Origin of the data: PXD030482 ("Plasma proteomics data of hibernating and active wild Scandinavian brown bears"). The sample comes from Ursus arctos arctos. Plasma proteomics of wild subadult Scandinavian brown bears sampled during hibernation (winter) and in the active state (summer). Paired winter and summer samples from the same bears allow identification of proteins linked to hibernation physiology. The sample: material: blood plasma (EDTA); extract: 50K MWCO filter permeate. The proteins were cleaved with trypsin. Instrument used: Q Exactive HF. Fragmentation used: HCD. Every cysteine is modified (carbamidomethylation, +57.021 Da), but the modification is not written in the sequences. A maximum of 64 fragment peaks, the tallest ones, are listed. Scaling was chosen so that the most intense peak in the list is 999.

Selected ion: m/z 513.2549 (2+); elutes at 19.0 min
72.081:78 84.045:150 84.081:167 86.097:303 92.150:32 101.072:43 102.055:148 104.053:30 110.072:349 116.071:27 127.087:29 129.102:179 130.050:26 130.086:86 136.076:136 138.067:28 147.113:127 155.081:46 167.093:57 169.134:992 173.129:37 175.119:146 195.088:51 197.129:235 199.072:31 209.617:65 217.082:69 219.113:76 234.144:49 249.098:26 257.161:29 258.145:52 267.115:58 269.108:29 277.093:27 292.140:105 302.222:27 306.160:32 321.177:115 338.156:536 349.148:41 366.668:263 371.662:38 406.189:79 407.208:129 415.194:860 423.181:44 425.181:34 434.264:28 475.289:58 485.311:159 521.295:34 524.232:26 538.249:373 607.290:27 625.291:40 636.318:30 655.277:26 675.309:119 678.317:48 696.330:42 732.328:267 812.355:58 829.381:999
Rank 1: PVPGHMTMR (very strong, 99%)
Chemical formula: C43H72N14O11S2
Monoisotopic mass: 1024.4946 Da
Precursor error: +0.6 ppm
Matched intensity: 69%
Bonds covered: 7 of 8
Measured neutral mass: 1024.495 Da
Residues whose order the peaks leave open: P1-V2
Fragment ions: 829.381 = y7 | 169.134 = a2 | 415.194 = y7(2+) | 338.156 = y5(2+) | 538.249 = y4 | 110.072 = immonium H | 732.328 = y6 | 366.668 = y6(2+) | 197.129 = b2 | 175.119 = y1 | 407.208 = y3 | 675.309 = y5 | 292.140 = PGH internal | 406.189 = y7-H2O(2+) | 72.081 = immonium V | 812.355 = y7-NH3 | 167.093 = GH-CO internal | 195.088 = GH internal | 155.081 = PG internal | 423.181 = PGHM internal | 306.160 = y2 | 104.053 = immonium M | 269.108 = HM internal | 127.087 = PG-CO internal | 524.232 = PGHMT internal